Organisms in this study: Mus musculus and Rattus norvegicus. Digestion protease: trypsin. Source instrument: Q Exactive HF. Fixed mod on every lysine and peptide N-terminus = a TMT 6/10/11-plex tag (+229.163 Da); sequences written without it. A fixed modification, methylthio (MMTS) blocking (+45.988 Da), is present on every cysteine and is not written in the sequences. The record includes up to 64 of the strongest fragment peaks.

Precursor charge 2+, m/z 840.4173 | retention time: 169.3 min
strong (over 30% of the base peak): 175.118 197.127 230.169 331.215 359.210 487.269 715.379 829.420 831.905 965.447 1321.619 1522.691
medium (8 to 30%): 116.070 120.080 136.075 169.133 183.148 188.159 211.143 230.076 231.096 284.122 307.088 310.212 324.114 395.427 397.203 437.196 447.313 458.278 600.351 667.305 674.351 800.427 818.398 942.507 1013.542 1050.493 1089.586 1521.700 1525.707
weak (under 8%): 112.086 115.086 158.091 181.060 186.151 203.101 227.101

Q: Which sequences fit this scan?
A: EQIDNLATELCR - 0.99

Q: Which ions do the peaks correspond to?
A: 175.118 is y1, 324.114 is y2, 437.196 is y3, 965.447 is y8, 1321.619 is y11, 359.210 is b1, 487.269 is b2, 600.351 is b3, 715.379 is b4, 829.420 is b5, 942.507 is b6, 1013.542 is b7, 158.091 is y1-NH3, 307.088 is y2-NH3, 331.215 is a1, 831.905 is precursor-NH3++, 203.101 is int(TE-CO), 230.076 is int(DN), 231.096 is int(TE), 112.086 is imm R-NH3, 230.169 is whole tag

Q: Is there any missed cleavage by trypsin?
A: Missed sites: 0.

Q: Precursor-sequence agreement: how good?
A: Taking 840.4183 as the calculated m/z, the error equals -1.2 ppm.